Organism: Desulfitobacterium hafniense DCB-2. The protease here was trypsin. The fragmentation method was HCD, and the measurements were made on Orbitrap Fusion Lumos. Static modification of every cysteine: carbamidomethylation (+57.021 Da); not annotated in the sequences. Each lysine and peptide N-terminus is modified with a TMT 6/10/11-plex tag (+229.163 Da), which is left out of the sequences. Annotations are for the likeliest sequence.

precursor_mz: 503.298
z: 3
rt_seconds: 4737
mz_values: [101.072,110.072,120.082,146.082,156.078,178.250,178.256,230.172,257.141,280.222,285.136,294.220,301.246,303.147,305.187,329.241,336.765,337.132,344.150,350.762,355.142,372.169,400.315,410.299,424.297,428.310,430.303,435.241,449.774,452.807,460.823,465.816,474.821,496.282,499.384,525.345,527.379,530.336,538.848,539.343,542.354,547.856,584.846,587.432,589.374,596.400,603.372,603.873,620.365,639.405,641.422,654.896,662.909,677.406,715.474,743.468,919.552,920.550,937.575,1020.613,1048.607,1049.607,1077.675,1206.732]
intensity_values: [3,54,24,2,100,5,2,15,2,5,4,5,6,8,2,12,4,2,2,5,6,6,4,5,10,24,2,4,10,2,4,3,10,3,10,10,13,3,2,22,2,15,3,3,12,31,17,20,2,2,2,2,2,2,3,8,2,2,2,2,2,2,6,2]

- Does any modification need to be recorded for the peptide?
  Negative.

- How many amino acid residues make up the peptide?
  It has 8 residues.

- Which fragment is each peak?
  156.08: y1, 303.15: y2, 587.43: b1, 294.22: b1(2+), 350.76: b2(2+), 424.30: b3(2+), 474.82: b4(2+), 1077.68: b5, 539.34: b5(2+), 603.37: b6(2+), 285.14: y2-18, 465.82: b4-18(2+), 530.34: b5-18(2+), 101.07: imm Q, 110.07: imm H, 120.08: imm F, 230.17: tag ion, 603.87: b6(2+) 13C

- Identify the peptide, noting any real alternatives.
  KIFTEQFH
Confidence: confident, 99%

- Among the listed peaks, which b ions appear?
  b1, b2, b3, b4, b5 and b6.

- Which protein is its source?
  GMP synthase [glutamine-hydrolyzing] (guaA, B8FNW7), residues 263 to 270.

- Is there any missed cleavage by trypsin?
  Yes, 1: after K1.

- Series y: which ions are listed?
  y1 and y2.